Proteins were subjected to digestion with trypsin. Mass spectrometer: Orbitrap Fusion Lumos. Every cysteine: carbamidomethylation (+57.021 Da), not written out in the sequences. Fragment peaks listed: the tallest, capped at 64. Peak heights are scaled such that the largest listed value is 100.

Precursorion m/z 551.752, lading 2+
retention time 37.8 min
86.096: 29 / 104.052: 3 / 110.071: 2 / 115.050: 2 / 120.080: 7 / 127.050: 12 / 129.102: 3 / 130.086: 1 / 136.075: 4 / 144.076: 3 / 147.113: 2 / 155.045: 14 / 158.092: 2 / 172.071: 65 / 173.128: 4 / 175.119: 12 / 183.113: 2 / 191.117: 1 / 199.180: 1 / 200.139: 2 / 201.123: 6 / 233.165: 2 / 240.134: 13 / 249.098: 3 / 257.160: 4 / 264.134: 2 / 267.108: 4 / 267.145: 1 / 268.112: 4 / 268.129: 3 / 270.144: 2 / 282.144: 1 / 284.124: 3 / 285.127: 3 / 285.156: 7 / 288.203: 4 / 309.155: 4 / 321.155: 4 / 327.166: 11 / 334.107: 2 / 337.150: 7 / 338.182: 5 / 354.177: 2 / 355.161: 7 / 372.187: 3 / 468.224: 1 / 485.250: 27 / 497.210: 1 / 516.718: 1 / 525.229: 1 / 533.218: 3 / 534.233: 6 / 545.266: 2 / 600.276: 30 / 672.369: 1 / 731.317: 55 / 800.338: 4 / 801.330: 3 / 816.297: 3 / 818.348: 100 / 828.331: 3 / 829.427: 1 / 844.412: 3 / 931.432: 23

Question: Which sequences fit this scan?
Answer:
1) GNLSMDFYR 0.99

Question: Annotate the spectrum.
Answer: {"y6": 818.348, "b2": 172.071, "y5": 731.317, "y4": 600.276, "L/I immonium": 86.096, "y3": 485.250, "y7": 931.432, "b2-NH3": 155.045, "y1": 175.119, "b3": 285.156, "F immonium": 120.080, "b4-NH3": 355.161, "int(LS)": 201.123, "y2": 338.182, "a3": 257.160, "y2-NH3": 321.155, "int(LS-CO)": 173.128, "Y immonium": 136.075, "y6-H2O": 800.338, "b3-NH3": 268.129, "a2": 144.076, "M immonium": 104.052, "y6-NH3": 801.330, "b4": 372.187, "int(SMD)": 334.107, "y1-NH3": 158.092, "b4-H2O": 354.177, "int(LS-H2O)": 183.113, "y3-NH3": 468.224, "b3-H2O": 267.145}

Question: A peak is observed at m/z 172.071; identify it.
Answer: The signal at m/z 172.071 is annotated b2: the first 2 residues (GN), charge 1+.

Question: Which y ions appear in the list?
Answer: y1, y2, y3, y4, y5, y6 and y7.

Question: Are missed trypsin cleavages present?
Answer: None were missed.

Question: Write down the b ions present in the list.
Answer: b2, b3 and b4.